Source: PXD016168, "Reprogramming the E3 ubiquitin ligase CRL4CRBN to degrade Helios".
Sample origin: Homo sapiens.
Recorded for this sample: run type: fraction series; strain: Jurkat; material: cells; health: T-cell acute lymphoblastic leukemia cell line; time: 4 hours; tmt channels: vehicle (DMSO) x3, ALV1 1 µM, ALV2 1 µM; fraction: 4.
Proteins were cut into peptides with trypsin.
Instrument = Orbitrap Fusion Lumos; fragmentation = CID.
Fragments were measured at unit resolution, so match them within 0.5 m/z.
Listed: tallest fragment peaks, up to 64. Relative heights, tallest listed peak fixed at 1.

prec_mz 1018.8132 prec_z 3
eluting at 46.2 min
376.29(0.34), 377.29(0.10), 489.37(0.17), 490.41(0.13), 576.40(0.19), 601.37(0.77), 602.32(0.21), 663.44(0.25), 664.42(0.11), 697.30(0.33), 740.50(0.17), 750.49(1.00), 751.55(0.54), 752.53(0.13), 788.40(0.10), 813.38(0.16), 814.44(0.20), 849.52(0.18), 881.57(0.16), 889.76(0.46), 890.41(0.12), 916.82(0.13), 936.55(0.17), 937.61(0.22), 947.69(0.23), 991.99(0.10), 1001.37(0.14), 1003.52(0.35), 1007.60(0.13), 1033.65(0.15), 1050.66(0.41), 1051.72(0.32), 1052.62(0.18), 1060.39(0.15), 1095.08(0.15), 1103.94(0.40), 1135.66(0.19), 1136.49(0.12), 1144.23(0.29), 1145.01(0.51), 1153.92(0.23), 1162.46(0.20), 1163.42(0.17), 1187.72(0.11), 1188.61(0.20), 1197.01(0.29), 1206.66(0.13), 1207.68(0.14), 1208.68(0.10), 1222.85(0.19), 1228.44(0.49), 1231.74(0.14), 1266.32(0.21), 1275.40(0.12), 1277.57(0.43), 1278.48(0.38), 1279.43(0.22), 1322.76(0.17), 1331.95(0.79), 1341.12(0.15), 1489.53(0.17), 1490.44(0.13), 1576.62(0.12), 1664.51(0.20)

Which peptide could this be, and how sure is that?
(tmt)-DQQPDSDM(ox)DPNSSGEGVNSVSSSIK(tmt)
Reliability: 99%

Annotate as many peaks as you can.
y1 at 376.29; y2 at 489.37; y3 at 576.40; y4 at 663.44; y5 at 750.49; y6 at 849.52; y7 at 936.55; y8 at 1050.66; y10 at 1206.66; y12²⁺ at 697.30; y13²⁺ at 740.50; y16²⁺ at 889.76; b3 at 601.37; b5 at 813.38; b8 at 1162.46; b9 at 1277.57; b12²⁺ at 788.40; b19²⁺ at 1103.94; y8-NH3 at 1033.65; b20-H2O²⁺ at 1144.23; b21-H2O²⁺ at 1187.72; y1 13C at 377.29; b3 13C at 602.32; y4 13C at 664.42; y5 13C at 751.55; y8 13C at 1051.72; b8 13C at 1163.42; b9 13C at 1278.48

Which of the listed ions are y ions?
y1, y2, y3, y4, y5, y6, y7, y8, y10, y12, y13 and y16.

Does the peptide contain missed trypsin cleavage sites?
Zero.

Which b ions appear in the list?
b3, b5, b8, b9, b12 and b19.

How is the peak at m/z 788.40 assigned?
m/z 788.40 is due to b12²⁺, that is, the first 12 residues (DQQPDSDMDPNS), charge 2+.